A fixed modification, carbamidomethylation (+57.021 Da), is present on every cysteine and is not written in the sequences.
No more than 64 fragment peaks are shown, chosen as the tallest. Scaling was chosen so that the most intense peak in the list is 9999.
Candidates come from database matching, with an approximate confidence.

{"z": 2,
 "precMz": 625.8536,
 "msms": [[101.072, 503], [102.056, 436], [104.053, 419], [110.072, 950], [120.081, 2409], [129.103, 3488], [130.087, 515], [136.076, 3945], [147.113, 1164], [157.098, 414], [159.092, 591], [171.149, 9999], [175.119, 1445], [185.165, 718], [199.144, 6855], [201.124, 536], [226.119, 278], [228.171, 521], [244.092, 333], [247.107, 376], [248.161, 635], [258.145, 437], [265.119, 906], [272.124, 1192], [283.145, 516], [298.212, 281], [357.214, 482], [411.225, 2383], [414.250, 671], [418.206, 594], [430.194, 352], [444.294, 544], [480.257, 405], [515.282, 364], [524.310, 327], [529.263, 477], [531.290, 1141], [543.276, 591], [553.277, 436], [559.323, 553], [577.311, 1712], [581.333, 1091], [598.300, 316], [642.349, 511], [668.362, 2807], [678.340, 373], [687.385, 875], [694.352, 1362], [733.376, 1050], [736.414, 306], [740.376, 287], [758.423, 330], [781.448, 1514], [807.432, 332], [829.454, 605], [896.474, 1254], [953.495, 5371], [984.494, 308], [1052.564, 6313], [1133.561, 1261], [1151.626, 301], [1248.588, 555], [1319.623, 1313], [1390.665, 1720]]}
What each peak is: 171.149 -> a(2); 199.144 -> b(2); 1052.564 -> y(10); 953.495 -> y(9); 136.076 -> imm. Y; 129.103 -> y(1)-H2O; 668.362 -> y(6); 411.225 -> y(3); 781.448 -> y(7); 896.474 -> y(8); 272.124 -> internal-VGD; 147.113 -> y(1); 581.333 -> y(5); 265.119 -> internal-YT; 248.161 -> y(2); 201.124 -> internal-IS; 130.087 -> y(1)-NH3; 258.145 -> internal-ISG; 157.098 -> internal-VG; 247.107 -> internal-YT-H2O; 524.310 -> y(4); 1151.626 -> y(11); 298.212 -> b(3)
Call: VVVGDISGIYTK - very strong, 99%
Mods: none; Formula: C57H95N13O18; Calculated mass: 1249.6918 Da; Mass error: +0.7 ppm; Matched intensity: 64%; Cleavages seen: 11 of 11; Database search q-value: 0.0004; Source protein: Uncharacterized protein (Tb03.3K10.370, Q57V56); Residues: 324-335; Taxon: Trypanosoma brucei; Measured neutral mass: 1249.693 Da; Stretches of unproven order: none

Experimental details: The sample analysed here came from Trypanosoma brucei. Recorded for this sample: material: cells; time: bloodstream form. Proteins were digested with trypsin. MS used: Q Exactive. Note that fragments of known charge are reported as if singly charged.